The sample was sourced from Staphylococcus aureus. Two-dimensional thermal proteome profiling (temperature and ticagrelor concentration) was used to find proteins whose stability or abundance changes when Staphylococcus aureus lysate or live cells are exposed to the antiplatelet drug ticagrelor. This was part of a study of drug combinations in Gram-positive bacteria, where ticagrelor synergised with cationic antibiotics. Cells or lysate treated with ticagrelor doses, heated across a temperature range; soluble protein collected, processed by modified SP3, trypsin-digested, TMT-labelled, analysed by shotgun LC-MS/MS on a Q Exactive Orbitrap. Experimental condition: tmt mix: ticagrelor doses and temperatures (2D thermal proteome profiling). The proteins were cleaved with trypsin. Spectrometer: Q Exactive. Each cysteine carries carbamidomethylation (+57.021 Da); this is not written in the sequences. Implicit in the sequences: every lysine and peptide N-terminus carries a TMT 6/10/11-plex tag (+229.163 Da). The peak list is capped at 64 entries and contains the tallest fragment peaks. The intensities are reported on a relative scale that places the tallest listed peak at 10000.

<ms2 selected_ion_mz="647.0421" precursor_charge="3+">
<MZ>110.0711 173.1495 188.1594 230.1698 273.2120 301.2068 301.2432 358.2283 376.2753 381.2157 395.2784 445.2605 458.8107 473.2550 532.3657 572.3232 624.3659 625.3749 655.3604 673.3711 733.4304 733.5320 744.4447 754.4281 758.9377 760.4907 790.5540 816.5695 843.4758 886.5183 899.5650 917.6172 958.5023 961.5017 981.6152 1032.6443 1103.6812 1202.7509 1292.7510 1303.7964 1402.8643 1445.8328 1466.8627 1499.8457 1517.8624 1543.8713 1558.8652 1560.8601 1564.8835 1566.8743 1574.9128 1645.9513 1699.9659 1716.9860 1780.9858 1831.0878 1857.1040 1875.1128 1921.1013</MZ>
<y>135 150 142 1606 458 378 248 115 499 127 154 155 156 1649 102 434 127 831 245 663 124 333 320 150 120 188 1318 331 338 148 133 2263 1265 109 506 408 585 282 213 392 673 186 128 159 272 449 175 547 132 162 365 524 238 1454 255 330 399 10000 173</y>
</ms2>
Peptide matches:
* AGDVTVADTM(ox)KK (secure)
PTMs: oxidation on M10
Elemental formula: C75[13C]12H150N17[15N]3O26S
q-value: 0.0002
Source protein: Foldase protein PrsA (prsA, P60747)
Location: 38-49
Neutral mass: 1938.104 Da
Peaks accounted for: 230.1698: cleaved tag | 273.2120: a1 | 301.2068: b1 | 358.2283: b2 | 376.2753: y1 | 445.2605: a3 | 473.2550: b3 | 572.3232: b4 | 655.3604: b5-H2O | 673.3711: b5 | 733.5320: y2 | 754.4281: b6-H2O | 816.5695: y3-CH4SO | 843.4758: b7 | 917.6172: y4-CH4SO | 958.5023: b8 | 981.6152: y4 | 1032.6443: y5-CH4SO | 1103.6812: y6-CH4SO | 1202.7509: y7-CH4SO | 1303.7964: y8-CH4SO | 1402.8643: y9-CH4SO | 1466.8627: y9 | 1499.8457: b11-CH4SO | 1574.9128: y11-CH4SO